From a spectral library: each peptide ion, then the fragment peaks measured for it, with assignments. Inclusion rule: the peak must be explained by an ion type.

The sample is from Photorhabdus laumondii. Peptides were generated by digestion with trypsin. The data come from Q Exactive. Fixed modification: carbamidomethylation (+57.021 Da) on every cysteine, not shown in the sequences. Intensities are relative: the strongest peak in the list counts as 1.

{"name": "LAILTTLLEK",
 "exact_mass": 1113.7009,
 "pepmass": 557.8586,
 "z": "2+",
 "masses": [84.082, 86.097, 129.103, 130.087, 147.113, 157.134, 185.129, 215.140, 258.145, 276.155, 298.177, 298.213, 316.187, 328.224, 389.240, 429.271, 456.793, 502.327, 603.372, 704.420, 799.499, 817.504, 930.588, 1001.627],
 "heights": [0.02, 1.00, 0.02, 0.01, 0.04, 0.27, 0.35, 0.02, 0.03, 0.04, 0.04, 0.13, 0.03, 0.01, 0.06, 0.05, 0.03, 0.04, 0.06, 0.29, 0.02, 0.29, 0.18, 0.09],
 "annotation": ["imm. K-17", "imm. L/I", "y1-18", "y1-17", "y1", "a2", "b2", "internal-LT", "y2-18", "y2", "internal-LTT-18", "b3", "internal-LTT", "internal-ILT", "y3", "internal-ILTT", "y8-18^2", "y4", "y5", "y6", "y7-18", "y7", "y8", "y9"]}
Probability correct: 0.99

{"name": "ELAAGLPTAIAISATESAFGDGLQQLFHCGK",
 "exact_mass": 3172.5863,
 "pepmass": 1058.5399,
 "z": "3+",
 "masses": [225.123, 242.150, 243.134, 252.134, 256.166, 268.165, 270.145, 296.160, 313.187, 314.170, 339.203, 364.165, 367.197, 383.229, 385.207, 414.235, 424.219, 442.230, 454.266, 501.223, 527.319, 537.305, 555.315, 567.351, 648.293, 761.377, 889.435, 983.459, 1000.474, 1017.496, 1026.977, 1083.520, 1119.037, 1175.583, 1176.080, 1187.600, 1211.101, 1261.634, 1301.151, 1302.630, 1310.157, 1359.649, 1366.697, 1395.203, 1395.701, 1430.719, 1466.239, 1506.718, 1577.757, 1664.791, 1793.827, 1894.882, 1965.930, 1966.906, 2052.961, 2166.038, 2237.070],
 "heights": [0.06, 0.06, 0.27, 0.07, 0.05, 0.11, 0.15, 0.21, 0.12, 0.22, 0.06, 0.15, 0.18, 0.19, 0.05, 0.12, 0.47, 0.41, 0.34, 0.22, 0.25, 0.08, 0.25, 0.23, 0.18, 0.11, 0.07, 0.05, 0.05, 0.08, 0.10, 0.11, 0.17, 0.08, 0.13, 0.30, 0.08, 0.07, 0.12, 0.16, 1.00, 0.25, 0.04, 0.10, 0.19, 0.06, 0.04, 0.21, 0.12, 0.21, 0.11, 0.18, 0.12, 0.14, 0.32, 0.10, 0.10],
 "annotation": ["b2-18", "internal-LQ", "b2", "internal-PTA-18", "internal-LAA", "internal-GLP", "internal-PTA", "b3-18", "internal-LAAG", "b3", "internal-AGLP", "y3", "b4-18", "internal-LPTA", "b4", "a5", "b5-18", "b5", "internal-PTAIA", "y4", "a6", "b6-18", "b6", "internal-PTAIAI", "y5", "y6", "y7", "y18^2", "y8-17", "y8", "y19^2", "y20^2", "y21^2", "y22^2", "y22^2 isotope", "y10", "y23^2", "y24^2", "y25-18^2", "y11", "y25^2", "y12", "y26^2", "y27^2", "y27^2 isotope", "y28^2", "y29^2", "y13", "y14", "y15", "y16", "y17", "y18", "y18 isotope", "y19", "y20", "y21"]}
Probability correct: 0.99